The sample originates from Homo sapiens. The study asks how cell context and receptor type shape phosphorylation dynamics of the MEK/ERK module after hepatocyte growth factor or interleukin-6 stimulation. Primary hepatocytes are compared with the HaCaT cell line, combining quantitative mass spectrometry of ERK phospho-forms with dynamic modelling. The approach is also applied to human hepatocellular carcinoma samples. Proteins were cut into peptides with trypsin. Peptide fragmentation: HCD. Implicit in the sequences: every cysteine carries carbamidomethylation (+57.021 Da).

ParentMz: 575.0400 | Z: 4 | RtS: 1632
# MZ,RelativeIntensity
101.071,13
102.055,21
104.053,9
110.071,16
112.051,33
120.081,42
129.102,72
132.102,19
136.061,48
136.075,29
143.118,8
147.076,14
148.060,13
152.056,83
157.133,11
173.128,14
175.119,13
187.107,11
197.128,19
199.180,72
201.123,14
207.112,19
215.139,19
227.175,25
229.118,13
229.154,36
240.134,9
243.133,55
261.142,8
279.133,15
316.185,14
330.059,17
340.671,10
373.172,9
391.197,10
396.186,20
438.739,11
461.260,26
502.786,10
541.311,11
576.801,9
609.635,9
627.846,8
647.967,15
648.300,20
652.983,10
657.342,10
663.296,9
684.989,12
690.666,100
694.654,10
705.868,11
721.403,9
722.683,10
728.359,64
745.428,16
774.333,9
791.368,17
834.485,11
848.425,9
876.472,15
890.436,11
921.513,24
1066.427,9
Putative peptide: ILN[+0.9840]EMRDQYEKMAEKNRK (prob. 0.70) or ILNEMRDQ[+0.9840]YEKMAEKNRK (prob. 0.10) or ILNEMRDQYEKMAEKNRK isolated at M+1 (prob. 0.10)
Ions assigned (best match):
101.071 → immonium Q
102.055 → immonium E
104.053 → immonium M
129.102 → y1-H2O
136.075 → immonium Y
199.180 → a2
227.175 → b2
438.739 → y7++
502.786 → y8++
609.635 → y14+++
745.428 → y6
848.425 → y13++
876.472 → y7